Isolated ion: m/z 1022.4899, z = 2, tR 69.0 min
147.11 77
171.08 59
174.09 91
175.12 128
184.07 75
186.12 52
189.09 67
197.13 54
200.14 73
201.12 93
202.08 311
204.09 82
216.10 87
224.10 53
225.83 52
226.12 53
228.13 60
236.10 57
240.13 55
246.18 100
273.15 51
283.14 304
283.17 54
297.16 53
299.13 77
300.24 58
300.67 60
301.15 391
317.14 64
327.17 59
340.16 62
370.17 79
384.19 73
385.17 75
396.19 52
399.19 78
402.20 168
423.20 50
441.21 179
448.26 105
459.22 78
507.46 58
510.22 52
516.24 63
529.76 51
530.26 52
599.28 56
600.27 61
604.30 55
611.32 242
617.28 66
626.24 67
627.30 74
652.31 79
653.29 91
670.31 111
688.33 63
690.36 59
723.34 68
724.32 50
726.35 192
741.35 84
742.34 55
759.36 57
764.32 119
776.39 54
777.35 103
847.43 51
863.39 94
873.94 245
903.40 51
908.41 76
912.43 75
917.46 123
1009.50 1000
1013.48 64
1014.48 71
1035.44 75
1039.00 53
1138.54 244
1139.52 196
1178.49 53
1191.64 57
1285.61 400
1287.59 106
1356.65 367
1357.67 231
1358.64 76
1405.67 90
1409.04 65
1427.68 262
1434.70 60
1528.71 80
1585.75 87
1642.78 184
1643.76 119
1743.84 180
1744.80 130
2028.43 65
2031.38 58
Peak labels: 147.11 (y1); 246.18 (y2); 448.26 (y4); 611.32 (y5); 726.35 (y6); 1009.50 (y9); 1138.54 (y10); 1285.61 (y11); 1356.65 (y12); 1427.68 (y13); 1585.75 (y15); 1642.78 (y16); 1743.84 (y17); 202.08 (b2); 301.15 (b3); 402.20 (b4); 459.22 (b5); 516.24 (b6); 617.28 (b7); 688.33 (b8); 759.36 (b9); 184.07 (b2-H2O); 283.14 (b3-H2O); 384.19 (b4-H2O); 385.17 (b4-NH3); 441.21 (b5-H2O); 599.28 (b7-H2O); 600.27 (b7-NH3); 670.31 (b8-H2O); 741.35 (b9-H2O); 742.34 (b9-NH3); 174.09 (a2); 273.15 (a3); 1013.48 (prec-H2O++); 201.12 (internal VT); 216.10 (internal TGG); 317.14 (internal TGGT); 399.19 (internal PSVD)
Proposed sequence: NSVTGGTAAFEPSVDYCVVK 0.99
Mods: none
Formula: C89H138N22O31S
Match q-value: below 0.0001
Protein match: Multifunctional protein CAD (CAD, P27708)
Position in protein: 720-739
Protein's organism: Homo sapiens

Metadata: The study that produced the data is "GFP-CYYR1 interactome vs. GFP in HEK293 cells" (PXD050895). This one is from Homo sapiens. The study asks which proteins interact with the previously uncharacterised protein CYYR1. HEK293 cells were transfected with GFP-CYYR1 or GFP alone, and lysates were purified on GFP-Trap resin and compared by label-free quantitative proteomics, with five biological replicates per condition. Sample details: strain: HEK293; material: cell lysate; extract: GFP-Trap affinity pull-down. Cleavage enzyme: trypsin. How were the spectra acquired? On Q Exactive HF-X, using HCD.